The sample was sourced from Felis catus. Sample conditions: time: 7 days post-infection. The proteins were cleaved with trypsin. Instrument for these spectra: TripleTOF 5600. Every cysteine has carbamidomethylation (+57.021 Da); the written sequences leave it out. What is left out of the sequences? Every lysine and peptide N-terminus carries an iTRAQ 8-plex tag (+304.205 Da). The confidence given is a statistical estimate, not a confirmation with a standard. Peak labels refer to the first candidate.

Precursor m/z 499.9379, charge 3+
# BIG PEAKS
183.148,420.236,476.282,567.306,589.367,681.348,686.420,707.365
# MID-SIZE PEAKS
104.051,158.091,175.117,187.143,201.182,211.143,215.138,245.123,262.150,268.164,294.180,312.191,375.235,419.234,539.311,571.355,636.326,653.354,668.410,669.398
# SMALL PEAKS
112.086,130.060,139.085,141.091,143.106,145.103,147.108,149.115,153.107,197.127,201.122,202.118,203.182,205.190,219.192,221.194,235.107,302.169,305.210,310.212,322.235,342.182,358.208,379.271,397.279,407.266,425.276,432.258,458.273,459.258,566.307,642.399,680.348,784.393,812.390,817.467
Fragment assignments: 175.117 (y1), 262.150 (y2), 375.235 (y3), 476.282 (y4), 589.367 (y5), 686.420 (y6), 817.467 (y7), 420.236 (b1), 567.306 (b2), 681.348 (b3), 812.390 (b4), 158.091 (y1-NH3), 245.123 (y2-NH3), 358.208 (y3-NH3), 458.273 (y4-H2O), 459.258 (y4-NH3), 571.355 (y5-H2O), 668.410 (y6-H2O), 669.398 (y6-NH3), 539.311 (a2), 653.354 (a3), 784.393 (a4), 183.148 (int(PL-CO)), 187.143 (int(LT-CO)), 197.127 (int(LT-H2O)), 201.122 (int(IS)), 211.143 (int(PL)), 215.138 (int(LT)), 294.180 (int(PLT-H2O)), 302.169 (int(TIS)), 312.191 (int(PLT)), 342.182 (int(MPL)), 425.276 (int(PLTI)), 104.051 (imm(M)), 112.086 (imm(R-NH3)), 305.210 (tag ion)
Possible identities:
1) DFNMPLTISR | 0.99
Modified residues: only the fixed ones; Theoretical neutral mass: 1496.7964 Da; Precursor error: -3.0 ppm; Cleavages seen: 9 of 9; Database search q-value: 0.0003; Protein match: LIM domain binding 3 (LDB3, A0ABI7WLY9); Protein positions: 22-31; Protein's organism: Felis catus; Residues whose order the peaks leave open: none